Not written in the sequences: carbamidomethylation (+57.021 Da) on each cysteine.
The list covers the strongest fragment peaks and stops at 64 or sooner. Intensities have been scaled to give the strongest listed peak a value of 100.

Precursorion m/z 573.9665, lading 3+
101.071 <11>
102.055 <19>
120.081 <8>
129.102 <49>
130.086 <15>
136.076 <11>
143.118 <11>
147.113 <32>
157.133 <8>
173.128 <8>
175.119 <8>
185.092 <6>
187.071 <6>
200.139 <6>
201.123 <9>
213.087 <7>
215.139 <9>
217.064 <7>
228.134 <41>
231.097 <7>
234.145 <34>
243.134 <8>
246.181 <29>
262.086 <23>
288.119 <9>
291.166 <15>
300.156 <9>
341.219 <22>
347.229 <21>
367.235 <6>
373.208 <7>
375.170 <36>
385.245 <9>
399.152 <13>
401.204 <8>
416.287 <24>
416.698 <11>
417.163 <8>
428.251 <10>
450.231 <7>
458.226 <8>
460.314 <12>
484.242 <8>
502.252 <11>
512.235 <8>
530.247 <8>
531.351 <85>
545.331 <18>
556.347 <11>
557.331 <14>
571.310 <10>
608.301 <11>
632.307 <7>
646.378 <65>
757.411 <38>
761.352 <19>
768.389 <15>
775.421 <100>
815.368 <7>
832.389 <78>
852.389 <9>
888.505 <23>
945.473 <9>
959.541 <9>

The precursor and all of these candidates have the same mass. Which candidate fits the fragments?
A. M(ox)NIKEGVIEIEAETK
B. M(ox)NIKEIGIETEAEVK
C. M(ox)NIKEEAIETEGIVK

M(ox)NIKEEAIETEGIVK, listed as C.

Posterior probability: 99%
Identified fragments: 102.055: imm. E, 129.102: y(1)-H2O, 130.086: y(1)-NH3, 147.113: y(1), 187.071: int EG, 200.139: int NI-CO, 213.087: int ET-H2O, 228.134: int NI, 231.097: int ET, 243.134: b(4)-H2O²⁺, 246.181: y(2), 262.086: b(2), 288.119: int TEG, 300.156: int EGI, 375.170: b(3), 401.204: int TEGI, 416.287: y(4), 416.698: b(7)²⁺, 417.163: int ETEG, 458.226: int KEEA, 545.331: y(5), 632.307: b(5), 646.378: y(6), 757.411: y(7)-H2O, 761.352: b(6), 768.389: b(7)-CH4SO, 775.421: y(7), 815.368: b(7)-NH3, 832.389: b(7), 888.505: y(8), 945.473: b(8), 959.541: y(9)